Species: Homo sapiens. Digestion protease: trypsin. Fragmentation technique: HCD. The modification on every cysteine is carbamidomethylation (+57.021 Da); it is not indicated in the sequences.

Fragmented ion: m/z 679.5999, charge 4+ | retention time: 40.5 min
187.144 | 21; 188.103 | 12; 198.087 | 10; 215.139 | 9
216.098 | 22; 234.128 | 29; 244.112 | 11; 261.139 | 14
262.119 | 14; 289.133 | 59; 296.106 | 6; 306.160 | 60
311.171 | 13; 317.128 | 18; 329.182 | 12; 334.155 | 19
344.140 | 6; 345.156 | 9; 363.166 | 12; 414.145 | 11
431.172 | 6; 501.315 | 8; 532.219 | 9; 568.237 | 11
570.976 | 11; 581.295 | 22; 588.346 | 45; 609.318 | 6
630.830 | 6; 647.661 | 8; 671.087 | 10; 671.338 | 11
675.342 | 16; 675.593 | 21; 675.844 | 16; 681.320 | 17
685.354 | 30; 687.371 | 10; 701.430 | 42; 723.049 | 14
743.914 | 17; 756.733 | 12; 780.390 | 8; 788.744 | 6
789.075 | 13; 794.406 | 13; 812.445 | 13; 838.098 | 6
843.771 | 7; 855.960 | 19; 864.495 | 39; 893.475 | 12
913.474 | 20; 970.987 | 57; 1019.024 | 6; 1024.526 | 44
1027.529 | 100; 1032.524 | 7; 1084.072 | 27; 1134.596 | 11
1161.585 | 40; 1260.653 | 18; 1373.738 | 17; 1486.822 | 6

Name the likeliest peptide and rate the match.
WFNTILDDSHLLVHCYLSNLVR (near certain)

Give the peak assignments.
501.32 = y4 | 588.35 = y5 | 701.43 = y6 | 864.50 = y7 | 1024.53 = y8 | 1161.59 = y9 | 581.30 = y9^2+ | 1260.65 = y10 | 630.83 = y10^2+ | 1373.74 = y11 | 687.37 = y11^2+ | 1486.82 = y12 | 743.91 = y12^2+ | 812.45 = y13^2+ | 855.96 = y14^2+ | 570.98 = y14^3+ | 913.47 = y15^2+ | 609.32 = y15^3+ | 970.99 = y16^2+ | 647.66 = y16^3+ | 1027.53 = y17^2+ | 685.35 = y17^3+ | 1084.07 = y18^2+ | 723.05 = y18^3+ | 1134.60 = y19^2+ | 756.73 = y19^3+ | 843.77 = y21^3+ | 334.16 = b2 | 1019.02 = y17-NH3^2+ | 431.17 = b3-NH3 | 532.22 = b4-NH3 | 306.16 = a2 | 675.34 = parent-NH3^4+ | 187.14 = TI-CO internal | 188.10 = NT-CO internal | 198.09 = NT-H2O internal | 215.14 = TI internal | 216.10 = NT internal | 262.12 = FN internal | 311.17 = NTI-H2O internal | 329.18 = NTI internal | 345.16 = FNT-H2O internal | 363.17 = FNT internal | 675.59 = parent-NH3^4+ isotope | 675.84 = parent-NH3^4+ 2nd isotope

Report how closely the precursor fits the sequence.
Theoretical m/z = 679.5982, thus error = +2.4 ppm.

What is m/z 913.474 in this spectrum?
mz=913.474; ion=y15^2+; description=the last 15 residues (DSHLLVHCYLSNLVR), charge 2+

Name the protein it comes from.
RNA helicase aquarius (AQR, O60306), residues 269 to 290.